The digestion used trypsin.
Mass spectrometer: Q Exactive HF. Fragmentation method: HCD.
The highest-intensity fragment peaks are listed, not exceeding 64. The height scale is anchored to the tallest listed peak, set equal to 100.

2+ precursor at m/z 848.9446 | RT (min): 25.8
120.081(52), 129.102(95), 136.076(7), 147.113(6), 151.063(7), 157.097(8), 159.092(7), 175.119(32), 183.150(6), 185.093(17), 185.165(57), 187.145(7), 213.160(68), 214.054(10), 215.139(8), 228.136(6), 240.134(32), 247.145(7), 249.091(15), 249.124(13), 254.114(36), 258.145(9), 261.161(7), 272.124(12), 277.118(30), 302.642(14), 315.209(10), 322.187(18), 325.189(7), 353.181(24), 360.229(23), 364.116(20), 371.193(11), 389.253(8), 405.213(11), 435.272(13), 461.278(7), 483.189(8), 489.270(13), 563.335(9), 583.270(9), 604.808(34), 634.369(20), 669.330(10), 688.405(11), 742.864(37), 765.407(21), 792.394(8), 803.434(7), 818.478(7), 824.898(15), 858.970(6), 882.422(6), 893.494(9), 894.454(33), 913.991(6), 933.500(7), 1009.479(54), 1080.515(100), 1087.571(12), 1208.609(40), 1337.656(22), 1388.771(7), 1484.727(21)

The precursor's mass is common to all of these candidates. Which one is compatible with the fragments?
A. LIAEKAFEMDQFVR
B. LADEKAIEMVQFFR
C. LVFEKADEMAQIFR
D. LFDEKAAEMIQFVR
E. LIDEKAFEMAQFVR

LVFEKADEMAQIFR, labeled C. Per candidate, the matched b and y ions number 2 for A, 3 for B, 21 for C, 3 for D and 2 for E.

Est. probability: 99%
Peaks accounted for: imm. F (120.081) | y1 (175.119) | a2 (185.165) | b2 (213.160) | int(EK-H2O) (240.134) | int(VF) (247.145) | int(FE-CO) (249.124) | int(EK) (258.145) | int(IF) (261.161) | int(FE) (277.118) | y2 (322.187) | b3 (360.229) | int(FEK) (405.213) | y3 (435.272) | a4 (461.278) | b4 (489.270) | y4 (563.335) | y10^2 (604.808) | y5 (634.369) | y11^2 (669.330) | b6 (688.405) | y12^2 (742.864) | y6 (765.407) | y13^2 (792.394) | b7 (803.434) | y7 (894.454) | y8 (1009.479) | y9 (1080.515) | y10 (1208.609) | y11 (1337.656) | y12 (1484.727)